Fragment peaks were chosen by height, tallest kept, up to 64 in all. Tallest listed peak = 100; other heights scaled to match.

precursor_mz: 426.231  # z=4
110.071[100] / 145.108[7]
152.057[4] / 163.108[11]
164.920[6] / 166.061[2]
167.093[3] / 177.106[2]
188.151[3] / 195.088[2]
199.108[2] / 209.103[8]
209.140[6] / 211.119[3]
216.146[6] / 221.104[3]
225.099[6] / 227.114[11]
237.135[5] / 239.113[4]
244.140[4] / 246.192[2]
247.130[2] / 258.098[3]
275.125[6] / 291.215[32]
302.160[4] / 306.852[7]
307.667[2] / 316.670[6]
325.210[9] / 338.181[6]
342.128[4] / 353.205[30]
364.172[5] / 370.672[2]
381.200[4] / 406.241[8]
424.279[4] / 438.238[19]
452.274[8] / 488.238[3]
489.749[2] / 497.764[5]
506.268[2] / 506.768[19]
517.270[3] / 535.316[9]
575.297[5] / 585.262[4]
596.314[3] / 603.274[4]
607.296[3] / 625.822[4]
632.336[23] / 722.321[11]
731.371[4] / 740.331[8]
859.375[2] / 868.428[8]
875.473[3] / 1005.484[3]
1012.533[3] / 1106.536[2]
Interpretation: (+144.10)-AHVTHHSRPEDK(+144.10) 0.99
Modified residues: an iTRAQ 4-plex tag on the N-terminus and an iTRAQ 4-plex tag on K12
Formula: C67[13C]6H116N24[15N]2O21
Monoisotopic mass: 1700.8950 Da
Matched intensity: 73%
Backbone bonds with an ion: 9 of 11
Precursor neutral mass: 1700.895 Da
Fragment matches: 291.215 -> y1 | 406.241 -> y2 | 632.336 -> y4 | 316.670 -> y4^2 | 875.473 -> y6 | 438.238 -> y6^2 | 1012.533 -> y7 | 506.768 -> y7^2 | 338.181 -> y7^3 | 575.297 -> y8^2 | 625.822 -> y9^2 | 216.146 -> b1 | 353.205 -> b2 | 177.106 -> b2^2 | 452.274 -> b3 | 517.270 -> y3-H2O | 307.667 -> y4-H2O^2 | 497.764 -> y7-H2O^2 | 535.316 -> b4-H2O | 188.151 -> a1 | 325.210 -> a2 | 424.279 -> a3 | 209.140 -> internal-HV-CO | 211.119 -> internal-TH-CO | 221.104 -> internal-TH-H2O | 225.099 -> internal-HS | 237.135 -> internal-HV | 239.113 -> internal-TH | 244.140 -> internal-SR | 247.130 -> internal-HH-CO | 275.125 -> internal-HH | 342.128 -> internal-PED | 381.200 -> internal-HSR | 110.071 -> Imm-H | 145.108 -> intact tag

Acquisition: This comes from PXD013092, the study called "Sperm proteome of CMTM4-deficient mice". Sampled organism(s): Mus musculus. Recorded for this sample: material: sperm; itraq mix: Cmtm4 knockout and wild type. The peptides result from digestion with trypsin. Data were collected on Q Exactive.